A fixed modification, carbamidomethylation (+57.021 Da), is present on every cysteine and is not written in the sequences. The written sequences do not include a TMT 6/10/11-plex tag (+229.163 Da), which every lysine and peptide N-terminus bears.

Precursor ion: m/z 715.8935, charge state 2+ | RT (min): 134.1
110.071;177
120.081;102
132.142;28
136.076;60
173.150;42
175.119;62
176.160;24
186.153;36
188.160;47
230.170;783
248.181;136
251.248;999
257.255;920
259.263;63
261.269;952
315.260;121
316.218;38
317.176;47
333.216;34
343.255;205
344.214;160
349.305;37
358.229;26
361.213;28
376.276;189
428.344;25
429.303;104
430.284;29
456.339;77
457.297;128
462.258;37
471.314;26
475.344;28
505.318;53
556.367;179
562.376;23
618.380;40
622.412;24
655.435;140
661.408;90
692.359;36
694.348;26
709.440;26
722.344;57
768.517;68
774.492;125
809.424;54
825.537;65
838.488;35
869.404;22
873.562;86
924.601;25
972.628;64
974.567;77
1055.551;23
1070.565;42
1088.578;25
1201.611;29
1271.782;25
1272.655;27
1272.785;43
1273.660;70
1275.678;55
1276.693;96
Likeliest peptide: MTMEFSKV
Probability correct: 0.90
Lower-ranked matches: none
PTMs: only the fixed ones | Monoisotopic mass: 1429.7715 Da | Precursor error: +0.7 ppm | Matched intensity: 17% | Bonds covered: 6 of 7 | Protein match: Uncharacterized protein (MGAL_10B091240, A0A8B6BMA1) | Residues: 133-140 | Residues the ladder does not order: K7-V8
Marked peaks:
230.170  intact tag
120.081  imm(F)
722.344  b4
1070.565  y7
462.258  b2
838.488  y5
333.216  a1
361.213  b1
475.344  y2
709.440  y4
694.348  a4
562.376  y3
869.404  b5
Looks chimeric with: NIVVLGVEK/2 at m/z 714.96, with y1 376.276, b2 457.297, y2 505.318, b3 556.367, b4 655.435, y4 661.408, b5 768.517, y5 774.492, b6 825.537, y6 873.562, y7 972.628

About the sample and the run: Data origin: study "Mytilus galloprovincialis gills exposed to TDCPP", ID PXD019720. Organism(s): Mytilus galloprovincialis. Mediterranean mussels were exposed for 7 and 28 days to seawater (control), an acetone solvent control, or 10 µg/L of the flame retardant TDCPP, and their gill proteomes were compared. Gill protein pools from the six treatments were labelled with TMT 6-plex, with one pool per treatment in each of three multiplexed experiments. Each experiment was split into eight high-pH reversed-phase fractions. The sample: run type: fraction series; material: gills; mixed conditions: control, solvent control (acetone) and TDCPP 10 µg/L at 7 and 28 days; extract: high pH reversed-phase peptide fraction; fraction: fraction 6. Proteolysis: trypsin. Acquired on LTQ Orbitrap Elite.